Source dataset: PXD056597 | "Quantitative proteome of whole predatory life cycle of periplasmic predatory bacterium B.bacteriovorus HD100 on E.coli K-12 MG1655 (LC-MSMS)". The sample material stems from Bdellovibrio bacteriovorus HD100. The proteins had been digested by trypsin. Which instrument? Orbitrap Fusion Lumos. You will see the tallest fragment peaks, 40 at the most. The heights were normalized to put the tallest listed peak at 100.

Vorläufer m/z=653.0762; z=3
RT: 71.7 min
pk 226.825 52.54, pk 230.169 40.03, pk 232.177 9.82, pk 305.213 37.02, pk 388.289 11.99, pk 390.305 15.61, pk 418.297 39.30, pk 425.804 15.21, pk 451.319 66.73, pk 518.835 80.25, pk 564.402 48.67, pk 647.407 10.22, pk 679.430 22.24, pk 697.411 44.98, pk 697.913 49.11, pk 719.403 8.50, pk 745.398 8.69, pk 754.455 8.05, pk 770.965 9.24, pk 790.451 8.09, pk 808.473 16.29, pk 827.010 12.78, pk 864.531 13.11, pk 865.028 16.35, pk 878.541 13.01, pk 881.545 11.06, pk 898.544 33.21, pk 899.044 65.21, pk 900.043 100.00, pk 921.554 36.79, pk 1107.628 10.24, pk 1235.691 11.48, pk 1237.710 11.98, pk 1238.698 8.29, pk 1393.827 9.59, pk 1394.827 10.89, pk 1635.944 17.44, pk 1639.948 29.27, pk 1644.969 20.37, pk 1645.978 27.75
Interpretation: (tmtpro)-LK(tmtpro)ADIEDLK(tmtpro)
Conf.: high, 99%
Mods: a TMTpro tag on the N-terminus, a TMTpro tag on K2 and a TMTpro tag on K9 | Calculated monoisotopic mass: 1956.2077 Da | Error: -0.5 ppm | Share of listed intensity explained: 47% | From protein: Chaperone protein ClpB (clpB, Q6MIV0) | Protein's organism: Bdellovibrio bacteriovorus | Neutral mass: 1956.207 Da | Order not shown by the fragments: A3-D4
Annotation:
pk 226.825 52.54 unknown, pk 230.169 40.03 unknown, pk 232.177 9.82 unknown, pk 305.213 37.02 intact tag, pk 388.289 11.99 unknown, pk 390.305 15.61 a1, pk 418.297 39.30 b1, pk 425.804 15.21 b2^2, pk 451.319 66.73 y1, pk 518.835 80.25 b4^2, pk 564.402 48.67 y2, pk 647.407 10.22 unknown, pk 679.430 22.24 y3, pk 697.411 44.98 b7^2, pk 697.913 49.11 b7^2 M+1, pk 719.403 8.50 unknown, pk 745.398 8.69 unknown, pk 754.455 8.05 unknown, pk 770.965 9.24 unknown, pk 790.451 8.09 unknown, pk 808.473 16.29 y4, pk 827.010 12.78 unknown, pk 864.531 13.11 unknown, pk 865.028 16.35 unknown, pk 878.541 13.01 unknown, pk 881.545 11.06 unknown, pk 898.544 33.21 unknown, pk 899.044 65.21 unknown, pk 900.043 100.00 unknown, pk 921.554 36.79 y5, pk 1107.628 10.24 y7, pk 1235.691 11.48 unknown, pk 1237.710 11.98 unknown, pk 1238.698 8.29 unknown, pk 1393.827 9.59 b7, pk 1394.827 10.89 b7 M+1, pk 1635.944 17.44 unknown, pk 1639.948 29.27 unknown, pk 1644.969 20.37 unknown, pk 1645.978 27.75 unknown